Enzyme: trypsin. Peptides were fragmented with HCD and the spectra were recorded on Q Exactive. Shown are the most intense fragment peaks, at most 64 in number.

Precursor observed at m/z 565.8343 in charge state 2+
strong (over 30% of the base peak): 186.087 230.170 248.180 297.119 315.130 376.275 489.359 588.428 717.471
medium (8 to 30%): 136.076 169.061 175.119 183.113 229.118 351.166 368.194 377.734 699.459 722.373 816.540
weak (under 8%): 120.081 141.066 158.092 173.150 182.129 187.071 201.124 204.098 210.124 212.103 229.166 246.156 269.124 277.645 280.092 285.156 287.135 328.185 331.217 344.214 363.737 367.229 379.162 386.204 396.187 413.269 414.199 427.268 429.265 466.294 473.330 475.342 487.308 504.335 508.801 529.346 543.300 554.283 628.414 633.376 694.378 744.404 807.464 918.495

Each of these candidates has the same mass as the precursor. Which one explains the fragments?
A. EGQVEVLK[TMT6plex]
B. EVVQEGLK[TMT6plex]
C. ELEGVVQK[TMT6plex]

Final answer: A, EGQVEVLK[TMT6plex]. Matched b and y ions: 8 for A, 4 for B and 2 for C.

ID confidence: firm
Marked peaks:
mz,ion
376.275,y1
489.359,y2
588.428,y3
717.471,y4
816.540,y5
187.071,b2
315.130,b3
414.199,b4
699.459,y4-18
169.061,b2-18
297.119,b3-18
396.187,b4-18
287.135,a3
386.204,a4
158.092,internal-GQ-28
186.087,internal-GQ
201.124,internal-VE-28
229.118,internal-VE
285.156,internal-GQV
328.185,internal-VEV
230.170,whole tag